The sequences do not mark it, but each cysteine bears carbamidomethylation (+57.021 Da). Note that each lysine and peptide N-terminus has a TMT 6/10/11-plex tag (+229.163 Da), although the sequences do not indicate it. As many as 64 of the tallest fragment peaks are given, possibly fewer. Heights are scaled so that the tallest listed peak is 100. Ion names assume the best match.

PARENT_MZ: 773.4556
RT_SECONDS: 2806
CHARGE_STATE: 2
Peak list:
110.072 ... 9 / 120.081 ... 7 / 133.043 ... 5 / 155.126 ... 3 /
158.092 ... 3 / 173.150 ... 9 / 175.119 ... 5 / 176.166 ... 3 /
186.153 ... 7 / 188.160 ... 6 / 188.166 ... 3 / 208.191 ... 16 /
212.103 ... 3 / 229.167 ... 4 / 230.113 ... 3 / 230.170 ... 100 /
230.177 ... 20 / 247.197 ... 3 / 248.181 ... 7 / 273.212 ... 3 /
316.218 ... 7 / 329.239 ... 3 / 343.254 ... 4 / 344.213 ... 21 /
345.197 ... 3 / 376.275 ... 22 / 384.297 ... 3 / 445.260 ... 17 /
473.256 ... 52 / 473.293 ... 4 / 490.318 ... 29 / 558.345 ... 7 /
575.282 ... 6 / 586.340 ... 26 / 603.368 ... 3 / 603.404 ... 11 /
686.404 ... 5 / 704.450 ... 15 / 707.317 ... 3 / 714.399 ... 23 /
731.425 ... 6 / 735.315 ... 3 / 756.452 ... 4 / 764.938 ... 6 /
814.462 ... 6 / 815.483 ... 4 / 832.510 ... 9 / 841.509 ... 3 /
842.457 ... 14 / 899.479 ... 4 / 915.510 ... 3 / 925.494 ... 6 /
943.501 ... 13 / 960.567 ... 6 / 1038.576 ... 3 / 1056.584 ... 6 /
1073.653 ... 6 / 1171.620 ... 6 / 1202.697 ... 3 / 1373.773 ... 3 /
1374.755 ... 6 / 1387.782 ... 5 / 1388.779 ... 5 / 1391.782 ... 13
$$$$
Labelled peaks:
376.275 → y1
490.318 → y2
603.404 → y3
704.450 → y4
832.510 → y5
960.567 → y6
1073.653 → y7
1202.697 → y8
344.213 → b1
473.256 → b2
586.340 → b3
714.399 → b4
842.457 → b5
943.501 → b6
1056.584 → b7
473.293 → y2-NH3
815.483 → y5-NH3
925.494 → b6-H2O
1038.576 → b7-H2O
316.218 → a1
445.260 → a2
558.345 → a3
686.404 → a4
814.462 → a5
915.510 → a6
764.938 → precursor-NH3^2
212.103 → int QT-H2O
230.113 → int QT
230.170 → intact tag
Putative IDs: {"NELQQTINK": 0.99}
Calculated mass: 1544.8928 Da; Precursor error: +2.5 ppm; Intensity explained: 69%; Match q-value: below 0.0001; Precursor neutral mass: 1544.897 Da

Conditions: Taxon: Homo sapiens. The sample: run type: fraction series; material: cells; fraction: 4. The proteins underwent trypsin digestion. The spectra come from Q Exactive HF, and fragmentation was by HCD.